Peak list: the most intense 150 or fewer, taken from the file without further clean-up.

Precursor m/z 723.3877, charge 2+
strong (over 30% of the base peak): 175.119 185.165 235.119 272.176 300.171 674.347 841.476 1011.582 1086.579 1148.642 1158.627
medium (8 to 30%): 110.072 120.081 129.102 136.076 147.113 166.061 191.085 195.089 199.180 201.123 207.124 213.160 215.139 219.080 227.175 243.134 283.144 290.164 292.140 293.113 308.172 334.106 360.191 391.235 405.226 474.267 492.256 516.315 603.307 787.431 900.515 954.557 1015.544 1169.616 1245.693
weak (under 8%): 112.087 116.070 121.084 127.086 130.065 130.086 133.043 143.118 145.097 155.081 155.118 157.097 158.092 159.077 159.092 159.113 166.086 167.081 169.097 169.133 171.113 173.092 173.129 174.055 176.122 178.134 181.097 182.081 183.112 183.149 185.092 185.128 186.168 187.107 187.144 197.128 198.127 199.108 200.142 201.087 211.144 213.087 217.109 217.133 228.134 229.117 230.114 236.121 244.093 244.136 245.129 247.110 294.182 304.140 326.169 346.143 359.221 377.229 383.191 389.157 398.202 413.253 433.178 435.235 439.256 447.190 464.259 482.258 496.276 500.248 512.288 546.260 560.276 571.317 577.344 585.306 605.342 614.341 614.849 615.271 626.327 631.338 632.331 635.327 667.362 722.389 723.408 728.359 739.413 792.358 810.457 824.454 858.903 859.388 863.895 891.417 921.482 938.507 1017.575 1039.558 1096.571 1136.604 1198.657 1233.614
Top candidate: LVM[+15.9949]ADLLAELADR 99%
Molecular formula: C62H108N16O21S; Error: +0.9 ppm; Share of listed intensity explained: 26%; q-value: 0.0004; Stretches of unproven order: L1-V2, L10-D12
Fragment matches: 112.087 -> immonium R-NH3 | 158.092 -> y1-NH3 | 175.119 -> y1 | 176.122 -> y1 M+1 | 185.165 -> a2 | 186.168 -> a2 M+1 | 213.160 -> b2 | 334.106 -> internal M[+15.9949]AD | 433.178 -> internal VM[+15.9949]AD | 447.190 -> internal M[+15.9949]ADL | 474.267 -> y4 | 482.258 -> b5-CH4SO | 546.260 -> b5 | 603.307 -> y5 | 674.347 -> y6 | 787.431 -> y7 | 900.515 -> y8 | 1015.544 -> y9 | 1086.579 -> y10 | 1169.616 -> y11-CH4SO | 1233.614 -> y11

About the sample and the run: The study covers Spodoptera frugiperda and Trichoplusia ni. Conditions of this sample: strain: Sf21; material: cells; extract: tryptic peptides, high pH reversed-phase prefractionated; method: MaxQuant Andromeda peak list, HCD FTMS. The proteins were cleaved with trypsin. The software merged each recognised isotope cluster into one peak at charge 1.